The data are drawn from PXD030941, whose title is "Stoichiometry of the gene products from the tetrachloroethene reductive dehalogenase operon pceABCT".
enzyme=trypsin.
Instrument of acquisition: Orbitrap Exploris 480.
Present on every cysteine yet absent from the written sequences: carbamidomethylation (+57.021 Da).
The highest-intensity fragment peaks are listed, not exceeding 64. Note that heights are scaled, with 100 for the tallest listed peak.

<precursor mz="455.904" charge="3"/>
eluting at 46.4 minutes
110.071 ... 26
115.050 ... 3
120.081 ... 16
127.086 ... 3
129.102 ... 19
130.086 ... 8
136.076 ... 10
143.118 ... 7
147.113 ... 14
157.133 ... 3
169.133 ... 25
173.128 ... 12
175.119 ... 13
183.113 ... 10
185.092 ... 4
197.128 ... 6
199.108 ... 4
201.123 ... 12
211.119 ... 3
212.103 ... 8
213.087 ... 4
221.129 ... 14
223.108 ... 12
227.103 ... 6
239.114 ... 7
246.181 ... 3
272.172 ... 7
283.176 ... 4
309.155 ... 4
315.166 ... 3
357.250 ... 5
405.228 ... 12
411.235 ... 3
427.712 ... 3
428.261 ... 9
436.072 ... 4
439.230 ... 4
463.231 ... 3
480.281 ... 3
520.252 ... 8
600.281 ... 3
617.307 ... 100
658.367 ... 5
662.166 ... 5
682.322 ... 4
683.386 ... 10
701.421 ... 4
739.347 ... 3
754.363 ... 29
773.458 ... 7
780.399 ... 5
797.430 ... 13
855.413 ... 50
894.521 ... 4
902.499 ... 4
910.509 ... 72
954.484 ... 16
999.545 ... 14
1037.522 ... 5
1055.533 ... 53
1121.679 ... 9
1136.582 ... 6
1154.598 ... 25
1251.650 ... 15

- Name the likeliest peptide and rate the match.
  GGPVTVTHPDMVR - 0.99

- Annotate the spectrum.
  110.071 → imm(H)
115.050 → b2
169.133 → int PV-CO
173.128 → int VT-CO
175.119 → y1
183.113 → int VT-H2O
185.092 → int PD-CO
197.128 → int PV
201.123 → int VT
211.119 → int TH-CO
212.103 → b3
213.087 → int PD
239.114 → int TH
309.155 → y5 2+
405.228 → y3
439.230 → int TVTH
520.252 → y4
600.281 → y5-NH3
617.307 → y5
754.363 → y6
855.413 → y7
954.484 → y8
1037.522 → y9-H2O
1055.533 → y9
1136.582 → y10-H2O
1154.598 → y10
1251.650 → y11

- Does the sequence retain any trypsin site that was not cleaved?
  Missed cleavages: none.

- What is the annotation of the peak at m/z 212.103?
  Peak at m/z 212.103, assigned b3: the first 3 residues (GGP), charge 1+.

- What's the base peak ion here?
  m/z 617.307 is identified as y5, representing the last 5 residues (PDMVR), charge 1+.